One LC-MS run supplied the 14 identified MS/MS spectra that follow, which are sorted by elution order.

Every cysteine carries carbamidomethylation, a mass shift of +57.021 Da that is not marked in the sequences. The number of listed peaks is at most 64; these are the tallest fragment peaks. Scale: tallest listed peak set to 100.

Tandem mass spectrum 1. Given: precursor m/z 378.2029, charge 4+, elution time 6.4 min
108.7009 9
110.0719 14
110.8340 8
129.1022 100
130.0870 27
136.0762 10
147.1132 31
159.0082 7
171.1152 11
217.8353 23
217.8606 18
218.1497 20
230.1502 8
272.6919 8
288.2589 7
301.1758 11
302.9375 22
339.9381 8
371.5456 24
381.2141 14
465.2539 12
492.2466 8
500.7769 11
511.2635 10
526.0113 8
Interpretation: TKKNKEEAAEYAK
Confidence in the match: 99%
Formula: C65H108N18O23
Share of listed intensity explained: 59%
Peak assignments: 129.10 -> y1-H2O, 130.09 -> y1-NH3, 136.08 -> imm. Y, 147.11 -> y1, 171.12 -> b3-NH3++, 218.15 -> y2, 230.15 -> b2, 381.21 -> y3, 465.25 -> b8++, 492.25 -> y4-H2O, 500.78 -> b9++

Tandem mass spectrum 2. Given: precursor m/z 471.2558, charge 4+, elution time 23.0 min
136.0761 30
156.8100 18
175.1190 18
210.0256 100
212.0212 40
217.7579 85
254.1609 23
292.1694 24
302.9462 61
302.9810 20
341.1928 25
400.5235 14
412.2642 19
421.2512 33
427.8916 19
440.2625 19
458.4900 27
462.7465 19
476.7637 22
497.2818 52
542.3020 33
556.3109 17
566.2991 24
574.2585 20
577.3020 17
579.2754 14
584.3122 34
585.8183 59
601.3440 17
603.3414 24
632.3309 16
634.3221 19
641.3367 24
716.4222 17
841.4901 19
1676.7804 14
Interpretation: RPSVGSQSNQAGQGKRPK
Confidence in the match: 90%
Formula: C76H132N30O26
Share of listed intensity explained: 39%
Peak assignments: 254.16 -> b2, 341.19 -> b3, 412.26 -> a4, 421.25 -> y8++, 440.26 -> b4, 476.76 -> y9-NH3++, 497.28 -> b5, 542.30 -> y10++, 566.30 -> b6-H2O, 577.30 -> y11-NH3++, 584.31 -> b6, 585.82 -> y11++, 641.34 -> y12-NH3++, 841.49 -> y8

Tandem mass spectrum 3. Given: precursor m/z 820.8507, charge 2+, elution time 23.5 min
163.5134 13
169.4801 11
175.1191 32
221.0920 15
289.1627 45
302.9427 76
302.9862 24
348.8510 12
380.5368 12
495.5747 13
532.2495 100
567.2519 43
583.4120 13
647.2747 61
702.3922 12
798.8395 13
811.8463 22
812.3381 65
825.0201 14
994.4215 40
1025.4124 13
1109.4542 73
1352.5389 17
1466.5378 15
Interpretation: YGATDRSQDDGGENR
Confidence in the match: 90%
Formula: C63H97N23O29
Share of listed intensity explained: 68%
Peak assignments: 175.12 -> y1, 221.09 -> b2, 289.16 -> y2, 532.25 -> y5, 567.25 -> y10++, 647.27 -> y6, 811.85 -> parent-H2O++, 812.34 -> parent-NH3++, 994.42 -> b9, 1109.45 -> b10, 1352.54 -> b13

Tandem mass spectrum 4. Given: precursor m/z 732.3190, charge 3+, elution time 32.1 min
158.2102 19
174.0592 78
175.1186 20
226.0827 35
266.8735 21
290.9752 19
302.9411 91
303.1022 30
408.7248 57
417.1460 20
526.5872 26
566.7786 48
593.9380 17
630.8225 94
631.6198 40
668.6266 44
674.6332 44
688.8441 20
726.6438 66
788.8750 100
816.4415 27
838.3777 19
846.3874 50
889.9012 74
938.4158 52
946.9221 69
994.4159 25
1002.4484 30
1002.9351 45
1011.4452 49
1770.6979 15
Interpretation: (+42.01)-MENSDSNDKGSGDQSAAQRR
Confidence in the match: 90%
Formula: C82H135N31O38S
Share of listed intensity explained: 74%
Peak assignments: 174.06 -> b1, 175.12 -> y1, 303.10 -> b2, 408.72 -> y7++, 417.15 -> b3, 566.78 -> y11++, 630.82 -> y12++, 631.62 -> y18+++, 674.63 -> y19+++, 726.64 -> parent-NH3+++, 788.88 -> y15++, 816.44 -> y7, 846.39 -> y16++, 889.90 -> y17++, 938.42 -> y18-NH3++, 946.92 -> y18++, 1002.45 -> y19-H2O++, 1002.94 -> y19-NH3++, 1011.45 -> y19++

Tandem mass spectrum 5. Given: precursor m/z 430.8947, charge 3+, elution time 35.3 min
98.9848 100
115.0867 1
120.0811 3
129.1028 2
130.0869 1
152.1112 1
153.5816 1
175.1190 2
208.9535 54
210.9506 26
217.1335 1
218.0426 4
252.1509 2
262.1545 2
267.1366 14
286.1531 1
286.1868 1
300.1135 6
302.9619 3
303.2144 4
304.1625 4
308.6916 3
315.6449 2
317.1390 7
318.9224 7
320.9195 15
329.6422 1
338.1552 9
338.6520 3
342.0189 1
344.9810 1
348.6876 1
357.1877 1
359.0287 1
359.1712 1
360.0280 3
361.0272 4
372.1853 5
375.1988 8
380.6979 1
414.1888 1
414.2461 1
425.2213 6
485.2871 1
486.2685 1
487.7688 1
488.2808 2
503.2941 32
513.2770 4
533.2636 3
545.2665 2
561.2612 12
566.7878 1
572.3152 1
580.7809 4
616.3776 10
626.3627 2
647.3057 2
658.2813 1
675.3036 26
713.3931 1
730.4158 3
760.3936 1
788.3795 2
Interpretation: CRPFNLAERK
Confidence in the match: 99%
Formula: C55H91N19O15S
Share of listed intensity explained: 35%
Peak assignments: 120.08 -> imm. F, 129.10 -> y1-H2O, 130.09 -> y1-NH3, 152.11 -> y2++, 252.15 -> y4++, 286.19 -> y2-NH3, 300.11 -> b2-NH3, 303.21 -> y2, 308.69 -> y5++, 317.14 -> b2, 329.64 -> b5-NH3++, 338.16 -> b5++, 357.19 -> internal AER, 359.17 -> internal PFN, 414.19 -> b3, 414.25 -> y3-H2O, 425.22 -> parent-NH3+++, 485.29 -> y4-H2O, 486.27 -> y4-NH3, 487.77 -> y8++, 503.29 -> y4, 533.26 -> a4, 561.26 -> b4, 616.38 -> y5, 647.31 -> a5, 658.28 -> b5-NH3, 675.30 -> b5, 713.39 -> y6-NH3, 730.42 -> y6, 760.39 -> a6, 788.38 -> b6

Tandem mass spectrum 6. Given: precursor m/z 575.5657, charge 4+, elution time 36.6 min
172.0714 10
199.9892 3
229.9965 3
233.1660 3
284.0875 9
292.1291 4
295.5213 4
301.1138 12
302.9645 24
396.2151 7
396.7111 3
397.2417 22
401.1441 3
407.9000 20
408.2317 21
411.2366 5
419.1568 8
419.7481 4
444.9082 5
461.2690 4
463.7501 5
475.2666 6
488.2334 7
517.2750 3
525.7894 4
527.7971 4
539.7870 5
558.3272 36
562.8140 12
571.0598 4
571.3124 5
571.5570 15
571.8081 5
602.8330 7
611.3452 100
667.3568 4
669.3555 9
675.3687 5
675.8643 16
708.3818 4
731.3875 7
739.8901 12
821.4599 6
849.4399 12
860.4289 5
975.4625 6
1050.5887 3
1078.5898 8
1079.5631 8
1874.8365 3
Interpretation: FKREFIQEPAKNRPGPQTR
Confidence in the match: 90%
Formula: C102H163N33O28
Share of listed intensity explained: 48%
Peak assignments: 407.90 -> y11+++, 408.23 -> internal RPGP, 411.24 -> b6++, 475.27 -> b7++, 539.79 -> b8++, 562.81 -> y10++, 571.06 -> parent-H2O++++, 571.31 -> parent-NH3++++, 602.83 -> y11-NH3++, 611.35 -> y11++, 667.36 -> y12-NH3++, 675.37 -> b17+++, 675.86 -> y12++, 708.38 -> b5, 731.39 -> y13-NH3++, 739.89 -> y13++, 821.46 -> b6

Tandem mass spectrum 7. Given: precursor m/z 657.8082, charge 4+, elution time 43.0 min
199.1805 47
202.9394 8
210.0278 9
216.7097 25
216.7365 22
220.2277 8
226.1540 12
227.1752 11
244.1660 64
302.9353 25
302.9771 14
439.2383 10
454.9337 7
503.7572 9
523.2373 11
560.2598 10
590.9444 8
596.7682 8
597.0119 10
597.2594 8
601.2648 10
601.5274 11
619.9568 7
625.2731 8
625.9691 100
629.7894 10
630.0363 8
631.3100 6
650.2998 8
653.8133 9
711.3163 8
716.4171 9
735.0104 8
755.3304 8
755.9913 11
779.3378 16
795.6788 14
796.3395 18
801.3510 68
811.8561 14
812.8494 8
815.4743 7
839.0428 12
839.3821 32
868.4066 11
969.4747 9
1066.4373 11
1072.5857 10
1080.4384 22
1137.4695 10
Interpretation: IIHRNDGAENSCTERDGWCLPK
Confidence in the match: 90%
Formula: C108H170N36O37S2
Share of listed intensity explained: 42%
Peak assignments: 199.18 -> a2, 226.15 -> y2-H2O, 227.18 -> b2, 244.17 -> y2, 439.24 -> b8++, 503.76 -> b9++, 523.24 -> internal HRND, 601.26 -> y20++++, 631.31 -> y10++, 711.32 -> y11++, 795.68 -> b20+++, 801.35 -> y20+++, 811.86 -> y13++, 839.04 -> y21+++, 839.38 -> y21+++ isotope, 868.41 -> b15-H2O++

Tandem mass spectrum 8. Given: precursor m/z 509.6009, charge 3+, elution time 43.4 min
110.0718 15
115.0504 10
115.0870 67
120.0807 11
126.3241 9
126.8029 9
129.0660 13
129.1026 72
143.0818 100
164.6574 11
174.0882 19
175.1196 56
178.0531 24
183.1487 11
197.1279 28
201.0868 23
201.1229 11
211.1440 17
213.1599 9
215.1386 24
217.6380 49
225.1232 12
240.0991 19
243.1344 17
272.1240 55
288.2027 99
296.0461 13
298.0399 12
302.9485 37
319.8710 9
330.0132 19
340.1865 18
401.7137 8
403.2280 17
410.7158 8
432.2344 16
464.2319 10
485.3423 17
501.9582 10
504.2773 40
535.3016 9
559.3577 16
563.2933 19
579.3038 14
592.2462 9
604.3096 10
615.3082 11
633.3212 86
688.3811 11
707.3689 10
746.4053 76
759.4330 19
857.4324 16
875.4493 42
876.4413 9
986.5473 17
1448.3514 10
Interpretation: SRGYVKEQFAWR
Confidence in the match: 99%
Formula: C70H103N21O18
Share of listed intensity explained: 17%
Peak assignments: 120.08 -> imm. F, 175.12 -> y1, 401.71 -> b7-H2O++, 410.72 -> b7++, 432.23 -> y3, 464.23 -> b4, 535.30 -> a5, 563.29 -> b5, 579.30 -> y4, 633.32 -> y10-H2O++, 707.37 -> y5

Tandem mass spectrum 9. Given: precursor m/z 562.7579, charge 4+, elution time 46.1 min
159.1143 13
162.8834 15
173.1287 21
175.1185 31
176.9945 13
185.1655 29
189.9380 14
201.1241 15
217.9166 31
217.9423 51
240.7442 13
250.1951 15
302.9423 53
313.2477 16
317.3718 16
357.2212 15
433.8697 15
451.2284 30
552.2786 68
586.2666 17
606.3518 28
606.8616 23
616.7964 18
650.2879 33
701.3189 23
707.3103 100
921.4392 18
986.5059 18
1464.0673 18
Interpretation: DQEERERNNQNPWTFER
Confidence in the match: 90%
Formula: C93H138N32O34
Share of listed intensity explained: 36%
Peak assignments: 175.12 -> y1, 451.23 -> y3, 552.28 -> y4, 586.27 -> b9++, 650.29 -> b10++, 707.31 -> b11++

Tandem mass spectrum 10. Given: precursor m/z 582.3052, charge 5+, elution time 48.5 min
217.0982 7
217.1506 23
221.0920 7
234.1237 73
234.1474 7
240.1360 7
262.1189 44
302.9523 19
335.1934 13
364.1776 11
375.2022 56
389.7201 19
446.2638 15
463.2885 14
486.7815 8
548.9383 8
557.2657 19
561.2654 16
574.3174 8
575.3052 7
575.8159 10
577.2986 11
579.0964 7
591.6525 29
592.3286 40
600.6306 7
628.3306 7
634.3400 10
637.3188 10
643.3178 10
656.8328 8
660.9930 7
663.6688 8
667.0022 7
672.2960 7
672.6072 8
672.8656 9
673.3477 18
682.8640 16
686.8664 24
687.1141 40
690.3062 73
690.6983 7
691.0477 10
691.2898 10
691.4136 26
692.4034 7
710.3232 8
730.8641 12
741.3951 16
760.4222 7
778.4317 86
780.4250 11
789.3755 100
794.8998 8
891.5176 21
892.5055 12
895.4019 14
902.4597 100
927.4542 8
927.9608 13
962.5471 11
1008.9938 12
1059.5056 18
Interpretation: YGFREGQGLGKHEQGLSTALSVEKTSK
Confidence in the match: 99%
Formula: C126H203N37O42
Share of listed intensity explained: 26%
Peak assignments: 221.09 -> b2, 234.15 -> y2, 335.19 -> y3, 389.72 -> y7++, 446.26 -> y8++, 463.29 -> y4, 548.94 -> b15+++, 574.32 -> y5-H2O, 575.31 -> y5-NH3, 575.82 -> y11++, 592.33 -> y5, 656.83 -> b12-H2O++, 690.70 -> y20+++, 710.32 -> b6, 760.42 -> y7-H2O, 778.43 -> y7, 780.43 -> y15-H2O++, 891.52 -> y8, 895.40 -> b8, 962.55 -> y9, 1008.99 -> b19++
Looks chimeric with: NFLVEEEQR, charge 2, m/z 582.29; its peaks: 262.12 -> b2, 375.20 -> b3, 561.27 -> y4, 690.31 -> y5, 789.38 -> y6, 902.46 -> y7

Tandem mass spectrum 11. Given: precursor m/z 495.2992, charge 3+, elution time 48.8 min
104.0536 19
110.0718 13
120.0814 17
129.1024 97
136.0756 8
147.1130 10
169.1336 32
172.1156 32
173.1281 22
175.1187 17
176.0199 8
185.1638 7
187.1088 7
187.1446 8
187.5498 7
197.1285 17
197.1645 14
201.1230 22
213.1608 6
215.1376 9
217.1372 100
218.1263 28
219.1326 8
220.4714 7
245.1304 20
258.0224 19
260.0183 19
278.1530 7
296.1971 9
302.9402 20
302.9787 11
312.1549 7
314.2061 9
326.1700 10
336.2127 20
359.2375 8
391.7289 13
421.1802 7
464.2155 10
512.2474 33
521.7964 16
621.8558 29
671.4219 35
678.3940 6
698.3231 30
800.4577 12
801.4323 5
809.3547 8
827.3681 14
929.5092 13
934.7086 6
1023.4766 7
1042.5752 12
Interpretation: KISILEEPSKALR
Confidence in the match: 99%
Formula: C66H118N18O20
Share of listed intensity explained: 20%
Peak assignments: 175.12 -> y1, 336.21 -> y6++, 359.24 -> y3, 391.73 -> y7-H2O++, 521.80 -> y9++, 621.86 -> y11++, 671.42 -> y6, 678.39 -> y12++, 800.46 -> y7, 929.51 -> y8, 1042.58 -> y9

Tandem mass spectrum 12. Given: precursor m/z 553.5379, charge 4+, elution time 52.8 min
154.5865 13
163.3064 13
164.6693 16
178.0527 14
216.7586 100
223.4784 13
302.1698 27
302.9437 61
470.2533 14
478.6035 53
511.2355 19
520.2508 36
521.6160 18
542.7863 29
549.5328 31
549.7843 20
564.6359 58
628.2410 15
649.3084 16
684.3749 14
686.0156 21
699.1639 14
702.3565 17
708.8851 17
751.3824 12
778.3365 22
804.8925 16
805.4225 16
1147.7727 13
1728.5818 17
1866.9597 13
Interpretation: RFTDEESRVFLLDRGNTR
Confidence in the match: 90%
Formula: C94H151N31O31
Share of listed intensity explained: 35%
Peak assignments: 302.17 -> y5++, 478.60 -> y12+++, 511.24 -> b8++, 520.25 -> b4, 521.62 -> y13+++, 564.64 -> y14+++, 708.89 -> y12-NH3++, 778.34 -> b6, 804.89 -> b13++

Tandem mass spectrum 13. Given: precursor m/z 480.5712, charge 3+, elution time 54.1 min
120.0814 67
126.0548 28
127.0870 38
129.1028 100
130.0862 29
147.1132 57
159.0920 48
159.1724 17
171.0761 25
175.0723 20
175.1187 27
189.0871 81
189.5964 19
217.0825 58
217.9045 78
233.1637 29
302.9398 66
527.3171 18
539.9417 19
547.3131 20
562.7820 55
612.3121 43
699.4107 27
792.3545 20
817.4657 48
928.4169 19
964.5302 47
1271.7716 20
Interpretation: SEVCFGKEGLWK
Confidence in the match: 90%
Formula: C65H98N16O19S
Share of listed intensity explained: 56%
Peak assignments: 120.08 -> imm. F, 129.10 -> y1-H2O, 130.09 -> y1-NH3, 147.11 -> y1, 159.09 -> imm. W, 189.09 -> a2, 217.08 -> b2, 562.78 -> y9++, 612.31 -> y10++, 817.47 -> y7, 964.53 -> y8

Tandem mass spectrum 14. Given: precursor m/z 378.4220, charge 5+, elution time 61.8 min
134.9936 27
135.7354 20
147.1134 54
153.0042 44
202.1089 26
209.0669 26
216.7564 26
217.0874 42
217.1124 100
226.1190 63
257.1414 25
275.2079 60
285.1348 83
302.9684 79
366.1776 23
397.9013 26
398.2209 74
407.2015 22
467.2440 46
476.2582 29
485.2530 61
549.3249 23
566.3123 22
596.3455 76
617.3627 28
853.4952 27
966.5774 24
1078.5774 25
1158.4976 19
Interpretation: IFHLSVPQIHVNLDKK
Confidence in the match: 90%
Formula: C88H142N24O22
Share of listed intensity explained: 36%
Peak assignments: 147.11 -> y1, 275.21 -> y2, 397.90 -> y10+++, 398.22 -> b3, 485.25 -> internal FHLS, 596.35 -> y10++, 617.36 -> y5, 853.50 -> y7, 966.58 -> y8

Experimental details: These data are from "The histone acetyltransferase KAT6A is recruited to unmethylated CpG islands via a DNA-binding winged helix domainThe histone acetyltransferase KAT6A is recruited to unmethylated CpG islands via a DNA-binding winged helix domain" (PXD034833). Biological source: Homo sapiens. Conditions of this sample: strain: HEK293; material: cells; extract: FLAG immunoprecipitation. Protein digestion was performed with trypsin. These are HCD spectra acquired on Q Exactive HF.